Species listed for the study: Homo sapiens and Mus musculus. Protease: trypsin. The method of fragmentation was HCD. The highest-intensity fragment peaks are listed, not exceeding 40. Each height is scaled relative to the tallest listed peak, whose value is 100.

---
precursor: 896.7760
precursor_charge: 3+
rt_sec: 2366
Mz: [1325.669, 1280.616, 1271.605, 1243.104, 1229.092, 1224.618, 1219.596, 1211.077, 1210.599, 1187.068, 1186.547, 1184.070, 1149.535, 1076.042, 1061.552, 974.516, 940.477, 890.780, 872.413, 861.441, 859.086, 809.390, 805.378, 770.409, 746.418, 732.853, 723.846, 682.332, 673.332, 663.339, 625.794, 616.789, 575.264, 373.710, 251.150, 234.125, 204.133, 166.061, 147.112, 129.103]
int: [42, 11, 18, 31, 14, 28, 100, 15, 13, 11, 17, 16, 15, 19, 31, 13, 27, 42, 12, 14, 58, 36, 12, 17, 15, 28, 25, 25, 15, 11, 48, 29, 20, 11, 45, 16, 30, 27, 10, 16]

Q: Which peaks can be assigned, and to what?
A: {"y1 +K": 147.11, "y2 +G": 204.13, "y7": 746.42, "y7(2+)": 373.71, "y8 +D": 861.44, "y9 +L": 974.52, "y10 +S": 1061.55, "y11 +Y": 1224.62, "y12 +T": 1325.67, "y12(2+)": 663.34, "y14(2+) +TL": 770.41, "y17(2+) +PQD": 940.48, "y19(2+) +RD": 1076.04, "y21(2+) +TD": 1184.07, "y22(2+) +A": 1219.60, "y23(3+) +H": 859.09, "b2 +IH": 251.15, "b7": 809.39, "b10 +PQD": 1149.54, "b10(2+)": 575.26, "b11(2+) +T": 625.79, "b12(2+) +L": 682.33, "b13(2+) +T": 732.85, "b21(2+)": 1186.55, "b22(2+) +L": 1243.10, "b23(2+) +G": 1271.61, "y1-H2O": 129.10, "y22-H2O(2+)": 1210.60, "y22-NH3(2+)": 1211.08, "b11-H2O(2+)": 616.79, "b12-H2O(2+)": 673.33, "b13-H2O(2+)": 723.85, "b14-H2O(2+)": 805.38, "precursor-H2O(3+)": 890.78}

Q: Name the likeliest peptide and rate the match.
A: IHATDRDPQDTLTYSLDREGSLGK
Reliability: 0.99
Runners-up: none